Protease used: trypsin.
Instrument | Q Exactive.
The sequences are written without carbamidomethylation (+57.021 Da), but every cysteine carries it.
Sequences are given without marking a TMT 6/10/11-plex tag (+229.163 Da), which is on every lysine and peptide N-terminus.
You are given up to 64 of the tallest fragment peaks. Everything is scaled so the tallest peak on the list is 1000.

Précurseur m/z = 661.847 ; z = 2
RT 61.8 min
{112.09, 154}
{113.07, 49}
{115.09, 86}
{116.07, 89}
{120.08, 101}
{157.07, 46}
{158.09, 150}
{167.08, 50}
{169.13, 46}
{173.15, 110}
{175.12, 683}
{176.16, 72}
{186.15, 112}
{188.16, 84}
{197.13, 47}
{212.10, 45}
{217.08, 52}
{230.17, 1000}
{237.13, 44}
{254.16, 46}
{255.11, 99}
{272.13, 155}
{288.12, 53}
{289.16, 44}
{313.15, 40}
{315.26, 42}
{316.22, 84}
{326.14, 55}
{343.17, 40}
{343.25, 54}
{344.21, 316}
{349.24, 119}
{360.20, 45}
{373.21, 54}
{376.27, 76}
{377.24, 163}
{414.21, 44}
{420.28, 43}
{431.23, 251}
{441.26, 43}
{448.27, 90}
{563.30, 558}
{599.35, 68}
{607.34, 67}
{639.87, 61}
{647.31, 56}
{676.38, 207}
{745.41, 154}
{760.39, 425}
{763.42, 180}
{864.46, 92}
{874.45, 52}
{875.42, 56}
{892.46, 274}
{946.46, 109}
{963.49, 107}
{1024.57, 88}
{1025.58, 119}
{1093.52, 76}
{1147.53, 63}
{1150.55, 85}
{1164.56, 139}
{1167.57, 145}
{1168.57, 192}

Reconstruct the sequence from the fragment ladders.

The precursor, m/z 661.847 with charge state 2+, has neutral mass 1321.679 Da.

y series, reading in from the C-terminus, initial value water plus a proton (19.018):
y1 175.12: +156.10 = R
y2 289.16: +114.04 = N
y3 360.20: +71.04 = A
y4 431.23: +71.03 = A
y6 647.31: +216.08 = a gap that may be D + T, or E + S (this step gives no order)
y7 760.39: +113.08 = L/I
y8 875.42: +115.03 = D
y9 946.46: +71.04 = A
Difference between MH+ and the last y ion: 376.23 = F with the terminal +229.16

b series | from N-terminus | start H+ (1.007):
b1 377.24: +376.23 = F with the terminal +229.16
b2 448.27: +71.03 = A
b3 563.30: +115.03 = D
b4 676.38: +113.08 = L/I
b5 763.42: +87.04 = S
b6 892.46: +129.04 = E
b7 963.49: +71.03 = A
From the last b ion up to MH+ less water: 341.19 = a stretch that the mass alone does not identify

The matched peptide is FADLSEAANR, calculated mass 1321.683 Da. The steps do not tell L from I, so the letters chosen there are not shown by the ladders.

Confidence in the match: very high
Assigned peaks: 112.09 [Imm-R-NH3]; 120.08 [Imm-F]; 158.09 [y1-NH3]; 175.12 [y1]; 217.08 [int(SE)]; 230.17 [tag ion]; 272.13 [y2-NH3]; 288.12 [int(SEA)]; 289.16 [y2]; 343.17 [y3-NH3]; 349.24 [a1]; 360.20 [y3]; 377.24 [b1]; 414.21 [y4-NH3]; 420.28 [a2]; 431.23 [y4]; 448.27 [b2]; 563.30 [b3]; 647.31 [y6]; 676.38 [b4]; 745.41 [b5-H2O]; 760.39 [y7]; 763.42 [b5]; 864.46 [a6]; 874.45 [b6-H2O]; 875.42 [y8]; 892.46 [b6]; 946.46 [y9]; 963.49 [b7]